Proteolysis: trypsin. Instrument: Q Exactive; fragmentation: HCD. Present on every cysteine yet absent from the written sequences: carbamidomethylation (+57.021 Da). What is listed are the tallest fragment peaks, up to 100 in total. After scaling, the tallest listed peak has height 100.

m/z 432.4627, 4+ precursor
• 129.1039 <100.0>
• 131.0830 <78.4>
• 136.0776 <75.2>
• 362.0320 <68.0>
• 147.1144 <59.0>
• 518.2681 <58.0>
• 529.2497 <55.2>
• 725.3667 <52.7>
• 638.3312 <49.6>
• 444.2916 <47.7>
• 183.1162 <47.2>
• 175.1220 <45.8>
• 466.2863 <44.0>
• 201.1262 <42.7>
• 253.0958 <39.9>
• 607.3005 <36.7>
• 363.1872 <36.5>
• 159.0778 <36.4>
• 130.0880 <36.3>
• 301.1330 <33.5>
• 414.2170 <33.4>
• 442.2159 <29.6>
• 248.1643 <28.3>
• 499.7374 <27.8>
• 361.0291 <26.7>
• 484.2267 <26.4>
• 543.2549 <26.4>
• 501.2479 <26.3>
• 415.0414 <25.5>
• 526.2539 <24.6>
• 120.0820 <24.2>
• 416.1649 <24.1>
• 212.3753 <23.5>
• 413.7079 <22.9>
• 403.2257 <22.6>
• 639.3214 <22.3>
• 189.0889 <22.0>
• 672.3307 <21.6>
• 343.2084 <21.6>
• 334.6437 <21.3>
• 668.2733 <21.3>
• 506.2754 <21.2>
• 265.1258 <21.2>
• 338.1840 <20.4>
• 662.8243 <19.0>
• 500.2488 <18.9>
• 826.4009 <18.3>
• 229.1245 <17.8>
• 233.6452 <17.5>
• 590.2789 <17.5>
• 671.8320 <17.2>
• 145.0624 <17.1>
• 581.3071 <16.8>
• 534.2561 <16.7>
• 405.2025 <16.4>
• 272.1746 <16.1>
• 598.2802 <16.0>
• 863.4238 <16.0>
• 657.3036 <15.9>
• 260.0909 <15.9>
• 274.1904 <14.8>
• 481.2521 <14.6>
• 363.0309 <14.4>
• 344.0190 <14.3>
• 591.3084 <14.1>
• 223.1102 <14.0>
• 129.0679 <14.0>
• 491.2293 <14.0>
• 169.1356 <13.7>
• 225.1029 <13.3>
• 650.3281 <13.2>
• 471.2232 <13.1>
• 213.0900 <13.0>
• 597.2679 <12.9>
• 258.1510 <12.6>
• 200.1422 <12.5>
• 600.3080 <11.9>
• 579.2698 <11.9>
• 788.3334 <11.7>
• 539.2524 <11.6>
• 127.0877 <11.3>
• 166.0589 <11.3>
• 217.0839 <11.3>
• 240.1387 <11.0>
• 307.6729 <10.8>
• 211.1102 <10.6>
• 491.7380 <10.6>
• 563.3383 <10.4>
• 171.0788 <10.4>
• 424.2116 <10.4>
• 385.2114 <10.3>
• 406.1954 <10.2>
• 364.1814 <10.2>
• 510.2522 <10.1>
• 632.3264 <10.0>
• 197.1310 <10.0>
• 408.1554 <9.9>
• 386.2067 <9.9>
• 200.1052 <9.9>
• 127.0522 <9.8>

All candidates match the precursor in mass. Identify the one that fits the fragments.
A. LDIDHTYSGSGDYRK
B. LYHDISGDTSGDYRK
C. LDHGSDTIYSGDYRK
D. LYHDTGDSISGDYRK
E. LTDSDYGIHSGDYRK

B - LYHDISGDTSGDYRK. b and y ions with a match: 7 for A, 17 for B, 8 for C, 12 for D and 7 for E.

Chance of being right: 99%
Ion assignments:
* 129.1039 = y1-H2O+
* 136.0776 = immonium Y
* 147.1144 = y1+
* 529.2497 = b4+
* 725.3667 = y6+
* 638.3312 = y5+
* 466.2863 = y3+
* 363.1872 = y6++
* 130.0880 = y1-NH3+
* 414.2170 = b3+
* 499.7374 = y9++
* 484.2267 = y13+++
* 543.2549 = y10++
* 501.2479 = a4+
* 413.7079 = y7++
* 265.1258 = b4++
* 826.4009 = y7+
* 233.6452 = y3++
* 581.3071 = y4+
* 534.2561 = y10-H2O++
* 405.2025 = y7-NH3++
* 657.3036 = y12++
* 260.0909 = int SGD
* 491.2293 = y9-NH3++
* 471.2232 = y8++